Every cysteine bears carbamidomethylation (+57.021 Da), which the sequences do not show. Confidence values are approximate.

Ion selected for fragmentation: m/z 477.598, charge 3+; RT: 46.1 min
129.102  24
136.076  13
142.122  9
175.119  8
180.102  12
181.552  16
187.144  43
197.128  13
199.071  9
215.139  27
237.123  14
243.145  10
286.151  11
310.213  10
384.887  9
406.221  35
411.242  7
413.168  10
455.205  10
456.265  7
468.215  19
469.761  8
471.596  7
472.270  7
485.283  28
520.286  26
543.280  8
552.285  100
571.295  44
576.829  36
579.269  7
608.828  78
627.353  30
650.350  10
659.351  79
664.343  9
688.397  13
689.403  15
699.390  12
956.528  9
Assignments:
175.12	y1+
571.30	y5+
286.15	y5++
699.39	y6+
956.53	y9+
552.29	y10++
608.83	y11++
406.22	y11+++
659.35	y12++
215.14	b2+
469.76	y9-H2O++
520.29	y10-CH4SO++
543.28	y10-H2O++
576.83	y11-CH4SO++
627.35	y12-CH4SO++
650.35	y12-H2O++
197.13	b2-H2O+
310.21	b3-H2O+
187.14	a2+
456.27	precursor-CH4SO+++
471.60	precursor-H2O+++
Peptide: ITIM[Oxidation]GTVKPNANR (99%)
PTMs: oxidation on M4
Elemental formula: C60H107N19O19S
Calculated monoisotopic mass: 1429.7711 Da
Cleavages seen: 7 of 12
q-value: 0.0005
Taxon: Mus musculus
Specificity: one end was not made by the enzyme
Order not fixed by the main ion series: G5-V7, P9-N12

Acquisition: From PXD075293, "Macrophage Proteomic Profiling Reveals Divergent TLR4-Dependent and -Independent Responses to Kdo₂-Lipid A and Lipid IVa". Sample species: Mus musculus. Conditions of this sample: strain: immortalized bone-marrow-derived macrophages (iBMDM); material: cells; genotype: wild type; treatment: Pam3CSK4 priming then transfected Kdo2-lipid A (double stimulation); time: 6 h priming then 24 h transfection. Protease used: trypsin. These are HCD spectra acquired on LTQ Orbitrap Elite.